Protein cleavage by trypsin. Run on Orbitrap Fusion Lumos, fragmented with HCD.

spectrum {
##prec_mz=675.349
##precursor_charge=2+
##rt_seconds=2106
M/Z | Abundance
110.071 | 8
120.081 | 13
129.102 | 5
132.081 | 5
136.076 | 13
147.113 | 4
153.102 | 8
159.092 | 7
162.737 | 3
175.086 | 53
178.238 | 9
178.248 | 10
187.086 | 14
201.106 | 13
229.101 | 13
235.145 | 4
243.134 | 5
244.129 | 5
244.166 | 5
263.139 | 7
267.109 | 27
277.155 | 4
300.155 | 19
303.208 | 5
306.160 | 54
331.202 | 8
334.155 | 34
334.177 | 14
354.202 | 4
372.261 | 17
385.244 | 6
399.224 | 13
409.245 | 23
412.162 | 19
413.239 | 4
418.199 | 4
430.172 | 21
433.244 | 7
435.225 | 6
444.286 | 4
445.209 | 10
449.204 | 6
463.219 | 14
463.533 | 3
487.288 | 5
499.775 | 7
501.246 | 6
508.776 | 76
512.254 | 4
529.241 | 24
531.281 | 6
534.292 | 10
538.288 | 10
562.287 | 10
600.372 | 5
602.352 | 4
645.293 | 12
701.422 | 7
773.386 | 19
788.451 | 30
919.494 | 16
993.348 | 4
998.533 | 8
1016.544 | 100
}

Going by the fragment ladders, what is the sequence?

Taking the precursor at m/z 675.349 with its charge of 2+, we get a neutral mass of 1348.683 Da.

y series, read from the C-terminus, beginning at water plus a proton (19.018):
y1 147.113: +128.095 = K
y2 244.166: +97.053 = P
y3 372.261: +128.095 = K
y4 487.288: +115.027 = D
y5 600.372: +113.084 = L/I
y6 701.422: +101.050 = T
y7 788.451: +87.029 = S
y8 919.494: +131.043 = M
y9 1016.544: +97.050 = P
Delta mass, final y ion to intact peptide (MH+): 333.15 = tentatively F + W, order unknown

Reading, N- to C-terminus: <333.15>PMSTLDKPK (unresolved stretches are given as masses). Mass does not tell L from I, so L stands for either.

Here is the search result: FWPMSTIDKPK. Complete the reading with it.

333.15 = FW (calculated 333.148)
Total: 1348.685 Da calculated, 1348.683 Da from the precursor.

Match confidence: 0.99
Ion assignments: immonium F (120.08) | y1-H2O (129.10) | y1 (147.11) | immonium W (159.09) | internal PM-CO (201.11) | internal PM (229.10) | internal DK (244.13) | y2 (244.17) | a2 (306.16) | b2 (334.16) | y3 (372.26) | y4 (487.29) | y9-H2O²⁺ (499.78) | y9²⁺ (508.78) | y5 (600.37) | internal PMSTID (645.29) | y6 (701.42) | y7 (788.45) | y8 (919.49) | y9-H2O (998.53) | y9 (1016.54)